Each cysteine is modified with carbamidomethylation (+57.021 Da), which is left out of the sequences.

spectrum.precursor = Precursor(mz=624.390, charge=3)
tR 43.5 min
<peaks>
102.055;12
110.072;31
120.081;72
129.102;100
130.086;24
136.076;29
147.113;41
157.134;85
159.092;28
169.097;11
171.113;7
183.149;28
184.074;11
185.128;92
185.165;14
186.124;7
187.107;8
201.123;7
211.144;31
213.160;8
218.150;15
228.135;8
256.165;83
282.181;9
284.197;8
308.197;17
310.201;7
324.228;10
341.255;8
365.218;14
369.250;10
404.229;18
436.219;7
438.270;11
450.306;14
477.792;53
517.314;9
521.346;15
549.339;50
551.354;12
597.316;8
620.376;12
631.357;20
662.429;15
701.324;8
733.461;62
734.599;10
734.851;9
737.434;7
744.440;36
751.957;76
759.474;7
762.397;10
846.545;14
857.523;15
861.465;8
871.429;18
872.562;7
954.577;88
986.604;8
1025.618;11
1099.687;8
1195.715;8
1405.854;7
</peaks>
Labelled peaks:
mz,ion
147.113,y1 +K
218.150,y2 +A
404.229,y3 +W
517.314,y4 +L
631.357,y5 +N
744.440,y6 +L
857.523,y7 +L
954.577,y8 +P
477.792,y8(2+)
1025.618,y9 +A
1195.715,y11 +GL
1405.854,y13 +PL
751.957,y14(2+) +P
185.128,b2 +AL
256.165,b3 +A
369.250,b4 +L
733.461,b8
846.545,b9 +L
129.102,y1-18
130.086,y1-17
201.123,y2-17
157.134,a2
341.255,a4
169.097,internal AP
171.113,internal LG
183.149,internal LP-28
211.144,internal LP
228.135,internal LN
282.181,internal ALP
284.197,internal LGL
308.197,internal LPP
324.228,internal PLL
365.218,internal PPLG
438.270,internal PLLN
549.339,internal PPLGLA
551.354,internal PLLNL
737.434,internal PLLNLW
159.092,Imm-W
Proposed peptide: ALALPPLGLAPLLNLWAK
Match probability: 0.99
Modified residues: none
Elemental formula: C92H151N21O20
Calculated mass: 1870.1444 Da
Matched intensity: 76%
Observed mass: 1870.148 Da

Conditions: Sample: Homo sapiens. Experimental condition: material: blood plasma; clinical group: obesity; extract: undepleted plasma digest. The protease used was trypsin. Peptides were fragmented with HCD.